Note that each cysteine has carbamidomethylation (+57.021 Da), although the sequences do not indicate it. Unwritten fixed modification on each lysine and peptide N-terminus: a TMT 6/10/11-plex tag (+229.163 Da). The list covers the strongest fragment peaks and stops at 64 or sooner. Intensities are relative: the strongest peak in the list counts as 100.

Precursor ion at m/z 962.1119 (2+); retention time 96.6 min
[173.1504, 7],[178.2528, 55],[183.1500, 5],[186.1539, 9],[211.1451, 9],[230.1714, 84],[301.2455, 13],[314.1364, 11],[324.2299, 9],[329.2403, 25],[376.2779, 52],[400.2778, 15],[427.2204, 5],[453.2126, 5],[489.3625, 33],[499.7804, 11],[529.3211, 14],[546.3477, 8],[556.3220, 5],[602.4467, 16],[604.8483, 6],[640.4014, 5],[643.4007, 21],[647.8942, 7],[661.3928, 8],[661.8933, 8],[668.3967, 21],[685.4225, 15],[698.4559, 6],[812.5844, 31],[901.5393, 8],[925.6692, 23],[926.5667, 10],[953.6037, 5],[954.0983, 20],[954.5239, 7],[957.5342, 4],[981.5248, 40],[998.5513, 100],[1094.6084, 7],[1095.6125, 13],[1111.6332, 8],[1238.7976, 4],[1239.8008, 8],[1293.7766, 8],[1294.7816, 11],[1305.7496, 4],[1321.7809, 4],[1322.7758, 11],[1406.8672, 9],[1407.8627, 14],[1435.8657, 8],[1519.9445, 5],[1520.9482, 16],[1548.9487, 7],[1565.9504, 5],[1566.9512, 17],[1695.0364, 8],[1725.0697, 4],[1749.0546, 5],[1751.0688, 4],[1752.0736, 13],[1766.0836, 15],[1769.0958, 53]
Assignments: 376.28 is y1 +K; 489.36 is y2 +L; 602.45 is y3 +I; 812.58 is y5 +PL; 925.67 is y6 +I; 1238.80 is y9 +PTD; 329.24 is b1 +V; 400.28 is b2 +A; 529.32 is b3 +E; 685.42 is b4 +R; 998.55 is b7 +PTD; 499.78 is b7++; 1111.63 is b8 +I; 556.32 is b8++; 604.85 is b9++ +P; 1321.78 is b10 +L; 661.39 is b10++; 668.40 is b4-NH3; 981.52 is b7-NH3; 1094.61 is b8-NH3; 301.25 is a1; 1293.78 is a10; 953.60 is p-NH3++; 183.15 is int IP-CO; 211.15 is int IP; 314.14 is int PTD; 324.23 is int IPL; 427.22 is int PTDI; 230.17 is cleaved tag; 661.89 is b10++ iso1; 1294.78 is a10 iso1
Sequence: VAERPTDIPLILK (high)
Modifications: only the fixed ones
Molecular formula: C83[13C]8H157N19[15N]2O23
Monoisotopic mass: 1922.1970 Da
Mass error: +6.3 ppm
Explained intensity: 61%
Bond coverage: 10 of 12
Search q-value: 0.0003
Source protein: CoA-binding domain protein (Dhaf_3087, B8G049)
Measured neutral mass: 1922.209 Da
Residues the ladder does not order: P5-D7

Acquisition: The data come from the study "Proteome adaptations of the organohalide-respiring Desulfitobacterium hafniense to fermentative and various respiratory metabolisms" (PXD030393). The sample originates from Desulfitobacterium hafniense DCB-2. The protein sample was treated with trypsin for digestion. Tandem mass spectra were obtained on Orbitrap Fusion Lumos by means of HCD fragmentation.